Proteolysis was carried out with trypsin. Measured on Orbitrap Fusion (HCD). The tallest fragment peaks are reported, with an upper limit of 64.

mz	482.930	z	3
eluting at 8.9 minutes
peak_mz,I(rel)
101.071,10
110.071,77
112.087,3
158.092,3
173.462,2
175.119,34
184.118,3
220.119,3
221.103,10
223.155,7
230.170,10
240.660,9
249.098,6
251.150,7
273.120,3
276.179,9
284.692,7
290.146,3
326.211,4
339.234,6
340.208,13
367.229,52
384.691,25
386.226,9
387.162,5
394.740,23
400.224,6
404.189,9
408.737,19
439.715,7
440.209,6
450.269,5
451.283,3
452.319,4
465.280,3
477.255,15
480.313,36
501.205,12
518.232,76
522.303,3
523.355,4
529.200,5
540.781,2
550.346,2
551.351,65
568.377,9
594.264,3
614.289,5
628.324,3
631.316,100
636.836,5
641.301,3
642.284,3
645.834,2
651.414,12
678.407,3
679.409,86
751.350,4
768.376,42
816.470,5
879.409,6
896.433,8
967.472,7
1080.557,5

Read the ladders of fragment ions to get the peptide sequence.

The precursor appears at m/z 482.930 with charge 3+; its neutral mass is 1445.768 Da.

y series, read from the C-terminus, beginning at water plus a proton (19.018):
y1 175.119: +156.101 = R
y2 290.146: +115.027 = D
y3 404.189: +114.043 = N
y4 518.232: +114.043 = N
y5 631.316: +113.084 = L/I
y6 768.376: +137.060 = H
y7 896.433: +128.057 = Q
y8 967.472: +71.039 = A
y9 1080.557: +113.085 = L/I
Last y ion to whole peptide (MH+): 366.22 = H with the terminal +229.16

b ladder, starting at 1.007 for a proton, read from the N-terminus:
b1 367.229: +366.222 = H with the terminal +229.16
b2 480.313: +113.084 = L/I
b3 551.351: +71.038 = A
b4 679.409: +128.058 = Q
b5 816.470: +137.061 = H

This spectrum was matched to [+229.1629]-HLAQHLNNDR, which has a computed mass of 1445.769 Da. Note that the steps do not separate L from I.

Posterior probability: 0.99
Fragment matches:
- y(1), 175.12
- y(2), 290.15
- y(3), 404.19
- y(4), 518.23
- y(5), 631.32
- y(6), 768.38
- y(6)^2, 384.69
- y(7), 896.43
- y(8), 967.47
- y(9), 1080.56
- y(9)^2, 540.78
- b(1), 367.23
- b(1)^2, 184.12
- b(2), 480.31
- b(2)^2, 240.66
- b(3), 551.35
- b(3)^2, 276.18
- b(4), 679.41
- b(4)^2, 340.21
- b(5), 816.47
- b(5)^2, 408.74
- b(6)^2, 465.28
- b(7)^2, 522.30
- b(9)^2, 636.84
- y(1)-17, 158.09
- y(2)-17, 273.12
- y(3)-17, 387.16
- y(4)-17, 501.21
- y(5)-17, 614.29
- y(6)-17, 751.35
- y(7)-17, 879.41
- y(7)-18^2, 439.72
- y(7)-17^2, 440.21
- b(5)-17^2, 400.22
- b(9)-17^2, 628.32
- a(1), 339.23
- a(2), 452.32
- a(3), 523.36
- a(4), 651.41
- precursor-17^3, 477.26
- internal-HL-28, 223.16
- internal-HL, 251.15
- immonium Q, 101.07
- immonium H, 110.07
- immonium R-17, 112.09
- whole tag, 230.17